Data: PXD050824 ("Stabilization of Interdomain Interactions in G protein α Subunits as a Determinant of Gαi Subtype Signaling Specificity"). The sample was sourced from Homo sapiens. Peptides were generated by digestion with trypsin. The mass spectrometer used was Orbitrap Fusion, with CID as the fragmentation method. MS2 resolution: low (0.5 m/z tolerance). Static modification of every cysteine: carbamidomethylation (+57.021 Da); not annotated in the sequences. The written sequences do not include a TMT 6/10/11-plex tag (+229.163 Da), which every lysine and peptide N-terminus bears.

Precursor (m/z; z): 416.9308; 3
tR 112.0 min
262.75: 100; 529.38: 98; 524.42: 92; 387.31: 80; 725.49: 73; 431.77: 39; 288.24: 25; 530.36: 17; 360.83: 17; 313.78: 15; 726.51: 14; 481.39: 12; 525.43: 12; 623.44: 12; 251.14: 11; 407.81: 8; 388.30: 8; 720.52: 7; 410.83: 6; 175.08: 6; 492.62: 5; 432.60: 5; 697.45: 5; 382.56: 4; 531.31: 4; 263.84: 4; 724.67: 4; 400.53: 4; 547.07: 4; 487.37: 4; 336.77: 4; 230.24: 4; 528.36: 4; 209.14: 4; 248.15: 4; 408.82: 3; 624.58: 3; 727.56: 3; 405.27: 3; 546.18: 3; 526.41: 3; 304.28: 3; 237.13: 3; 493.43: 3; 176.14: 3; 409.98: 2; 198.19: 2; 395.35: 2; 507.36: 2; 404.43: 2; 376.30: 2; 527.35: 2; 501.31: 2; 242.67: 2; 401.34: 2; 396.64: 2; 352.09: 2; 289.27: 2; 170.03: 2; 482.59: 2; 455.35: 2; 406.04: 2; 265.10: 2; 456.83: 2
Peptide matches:
- WLPVHVLR (0.99)
Monoisotopic mass: 1247.7706 Da
Mass error: +0.0 ppm
Explained intensity: 80%
Cleavages seen: 6 of 7
Source protein: Regulator of G-protein signaling 12 (RGS12, O14924)
Protein positions: 537-544
Measured neutral mass: 1247.771 Da
Residues the ladder does not order: W1-L2
Labelled peaks: {"y1": 175.08, "y2": 288.24, "y3": 387.31, "y4": 524.42, "y4(2+)": 262.75, "y5": 623.44, "y6": 720.52, "y6(2+)": 360.83, "b2": 529.38, "b3(2+)": 313.78, "b4": 725.49, "b5(2+)": 431.77, "b6(2+)": 481.39, "y4 isotope": 525.43, "b2 isotope": 530.36, "y5 isotope": 624.58, "b4 isotope": 726.51}